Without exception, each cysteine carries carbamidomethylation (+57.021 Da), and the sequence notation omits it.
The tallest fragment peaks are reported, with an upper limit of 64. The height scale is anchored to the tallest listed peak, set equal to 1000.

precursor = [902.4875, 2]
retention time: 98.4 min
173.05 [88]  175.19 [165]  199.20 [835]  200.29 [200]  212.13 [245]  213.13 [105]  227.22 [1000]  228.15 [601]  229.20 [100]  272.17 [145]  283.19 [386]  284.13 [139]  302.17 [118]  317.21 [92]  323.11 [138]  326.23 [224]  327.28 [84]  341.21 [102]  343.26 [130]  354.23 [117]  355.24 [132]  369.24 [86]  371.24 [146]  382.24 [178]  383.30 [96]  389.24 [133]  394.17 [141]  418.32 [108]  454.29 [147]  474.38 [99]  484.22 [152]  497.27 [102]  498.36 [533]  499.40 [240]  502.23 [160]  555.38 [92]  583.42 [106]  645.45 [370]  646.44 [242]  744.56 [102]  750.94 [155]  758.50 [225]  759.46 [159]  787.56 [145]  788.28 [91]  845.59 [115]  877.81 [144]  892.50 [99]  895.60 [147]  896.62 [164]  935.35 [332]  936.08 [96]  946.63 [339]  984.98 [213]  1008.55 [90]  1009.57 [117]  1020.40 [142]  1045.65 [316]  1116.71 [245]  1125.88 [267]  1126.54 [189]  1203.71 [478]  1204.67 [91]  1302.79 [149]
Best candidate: GDESLVSAVTTNVLTGLK
Assignment confidence: 0.98
Molecular formula: C77H134N20O29
Calculated monoisotopic mass: 1802.9626 Da
Precursor mass error: -1.2 ppm
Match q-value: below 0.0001
Stretches of unproven order: G1-D2, N12-L14, G16-K18
Labelled peaks: 173.05 (b2), 302.17 (b3), 317.21 (y3), 371.24 (b4-H2O), 389.24 (b4), 418.32 (y4), 484.22 (b5-H2O), 502.23 (b5), 744.56 (y7), 845.59 (y8), 946.63 (y9), 1045.65 (y10), 1116.71 (y11), 1203.71 (y12), 1204.67 (y12 isotope), 1302.79 (y13)

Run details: Sample origin: Salmonella phage SPN3US. Experimental condition: material: cells; medium: M9CA medium with glucose. Proteins were cut into peptides with trypsin. Note that the instrument was Orbitrap Fusion Lumos. Expect fragment mass errors of up to 0.5 m/z.